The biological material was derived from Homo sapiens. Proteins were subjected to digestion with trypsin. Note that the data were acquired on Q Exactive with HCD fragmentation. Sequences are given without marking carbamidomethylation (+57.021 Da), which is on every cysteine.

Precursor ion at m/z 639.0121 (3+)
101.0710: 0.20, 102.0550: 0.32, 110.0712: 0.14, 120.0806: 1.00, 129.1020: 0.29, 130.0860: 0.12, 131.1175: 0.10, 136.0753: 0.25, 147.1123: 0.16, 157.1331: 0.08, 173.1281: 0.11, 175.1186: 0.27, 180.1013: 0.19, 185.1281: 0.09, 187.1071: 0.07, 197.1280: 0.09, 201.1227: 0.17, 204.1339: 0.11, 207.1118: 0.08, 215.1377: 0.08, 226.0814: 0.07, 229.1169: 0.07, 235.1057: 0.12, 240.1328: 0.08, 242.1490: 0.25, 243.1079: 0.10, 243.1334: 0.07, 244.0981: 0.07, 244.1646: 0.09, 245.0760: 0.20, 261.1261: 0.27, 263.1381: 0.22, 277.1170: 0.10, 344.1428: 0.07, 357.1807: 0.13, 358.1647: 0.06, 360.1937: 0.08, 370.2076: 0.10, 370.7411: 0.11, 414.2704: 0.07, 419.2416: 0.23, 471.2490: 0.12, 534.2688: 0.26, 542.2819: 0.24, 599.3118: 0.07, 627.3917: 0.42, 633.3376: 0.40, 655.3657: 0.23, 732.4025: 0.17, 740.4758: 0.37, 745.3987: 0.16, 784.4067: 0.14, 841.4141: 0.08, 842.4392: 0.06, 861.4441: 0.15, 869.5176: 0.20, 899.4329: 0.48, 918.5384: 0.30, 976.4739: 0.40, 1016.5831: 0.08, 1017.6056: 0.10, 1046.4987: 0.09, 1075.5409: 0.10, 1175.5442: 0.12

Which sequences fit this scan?
RQWALEDFEIGRPLGK
Reliability: high, 99%

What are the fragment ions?
101.0710 -> Imm-Q, 102.0550 -> Imm-E, 120.0806 -> Imm-F, 129.1020 -> y1-H2O+, 130.0860 -> y1-NH3+, 147.1123 -> y1+, 157.1331 -> int(AL-CO), 185.1281 -> int(AL), 187.1071 -> y2-NH3+, 204.1339 -> y2+, 215.1377 -> int(LE-CO), 243.1334 -> int(LE), 245.0760 -> int(ED), 277.1170 -> int(FE), 370.7411 -> y7++, 414.2704 -> y4+, 471.2490 -> b3+, 542.2819 -> b4+, 627.3917 -> y6+, 633.3376 -> p-NH3+++, 655.3657 -> b5+, 740.4758 -> y7+, 784.4067 -> b6+, 869.5176 -> y8+, 899.4329 -> b7+, 1016.5831 -> y9+, 1046.4987 -> b8+, 1175.5442 -> b9+
Probable co-eluting peptide: LQQTQNQVDEVVDIMR (3+, m/z 639.32): 175.1186 -> y1+, 242.1490 -> b2+, 370.2076 -> b3+, 419.2416 -> y3+, 534.2688 -> y4+, 599.3118 -> b5+, 732.4025 -> y6+, 841.4141 -> b7+, 861.4441 -> y7+, 976.4739 -> y8+, 1075.5409 -> y9+